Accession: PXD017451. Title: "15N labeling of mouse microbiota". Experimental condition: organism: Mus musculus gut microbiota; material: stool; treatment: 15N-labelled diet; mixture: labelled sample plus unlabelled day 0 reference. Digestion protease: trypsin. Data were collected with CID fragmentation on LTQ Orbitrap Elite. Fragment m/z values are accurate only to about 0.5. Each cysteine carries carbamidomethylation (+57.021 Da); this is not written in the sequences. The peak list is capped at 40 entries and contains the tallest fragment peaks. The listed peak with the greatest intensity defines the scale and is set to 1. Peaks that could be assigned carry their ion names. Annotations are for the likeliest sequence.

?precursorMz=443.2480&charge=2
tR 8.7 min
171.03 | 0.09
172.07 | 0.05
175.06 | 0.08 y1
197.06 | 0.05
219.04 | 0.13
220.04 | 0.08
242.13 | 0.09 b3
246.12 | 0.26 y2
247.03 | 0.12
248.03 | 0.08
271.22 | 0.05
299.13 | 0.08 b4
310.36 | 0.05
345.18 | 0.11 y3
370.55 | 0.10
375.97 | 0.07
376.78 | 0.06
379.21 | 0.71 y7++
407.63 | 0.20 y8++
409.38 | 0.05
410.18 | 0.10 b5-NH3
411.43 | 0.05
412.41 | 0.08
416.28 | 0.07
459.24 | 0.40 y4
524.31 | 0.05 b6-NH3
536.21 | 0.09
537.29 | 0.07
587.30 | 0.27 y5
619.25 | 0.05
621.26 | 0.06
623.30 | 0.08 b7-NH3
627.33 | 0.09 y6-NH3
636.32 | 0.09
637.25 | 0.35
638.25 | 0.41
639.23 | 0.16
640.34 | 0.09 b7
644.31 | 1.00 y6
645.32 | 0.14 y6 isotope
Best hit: AGLGQNVAR - confident
PTMs: none
Chemical formula: C36H64N14O12
Theoretical neutral mass: 884.4828 Da
Mass error: -1.5 ppm
Intensity explained: 61%
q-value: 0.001